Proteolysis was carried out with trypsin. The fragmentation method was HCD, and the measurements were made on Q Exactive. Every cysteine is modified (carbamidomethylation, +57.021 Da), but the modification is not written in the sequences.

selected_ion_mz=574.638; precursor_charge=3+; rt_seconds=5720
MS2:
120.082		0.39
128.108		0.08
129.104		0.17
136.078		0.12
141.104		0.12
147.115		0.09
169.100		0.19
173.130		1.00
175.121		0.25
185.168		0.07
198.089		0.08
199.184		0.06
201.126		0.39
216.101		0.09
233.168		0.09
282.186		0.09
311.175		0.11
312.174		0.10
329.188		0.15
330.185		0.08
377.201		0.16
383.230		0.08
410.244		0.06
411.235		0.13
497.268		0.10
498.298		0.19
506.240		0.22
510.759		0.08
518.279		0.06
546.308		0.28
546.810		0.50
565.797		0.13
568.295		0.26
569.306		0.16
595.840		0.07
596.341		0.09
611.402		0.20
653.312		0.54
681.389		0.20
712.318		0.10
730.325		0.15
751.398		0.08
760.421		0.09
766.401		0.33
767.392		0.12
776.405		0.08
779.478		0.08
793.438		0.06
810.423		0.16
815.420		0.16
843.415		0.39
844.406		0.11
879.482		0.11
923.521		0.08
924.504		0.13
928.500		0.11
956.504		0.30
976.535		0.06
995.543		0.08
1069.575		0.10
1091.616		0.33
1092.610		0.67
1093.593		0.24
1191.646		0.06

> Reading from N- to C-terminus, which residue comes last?
Arginine, written R.

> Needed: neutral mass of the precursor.
1720.892 Da. Working: subtract the proton mass 1.00728 from the m/z, then multiply by 3.

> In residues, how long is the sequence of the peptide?
14 residues long.

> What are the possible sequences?
1) RPMEESLLLFEAMR (confidence 99%)

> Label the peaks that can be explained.
m/z 120.082: imm. F
m/z 175.121: y1
m/z 377.201: y3
m/z 506.240: y4
m/z 653.312: y5
m/z 712.318: b6-H2O
m/z 730.325: b6
m/z 766.401: y6
m/z 815.420: a7
m/z 843.415: b7
m/z 879.482: y7
m/z 928.500: a8
m/z 956.504: b8
m/z 1069.575: b9

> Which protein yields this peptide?
Glutamine--tRNA ligase (QARS1, P47897), residues 378 to 391.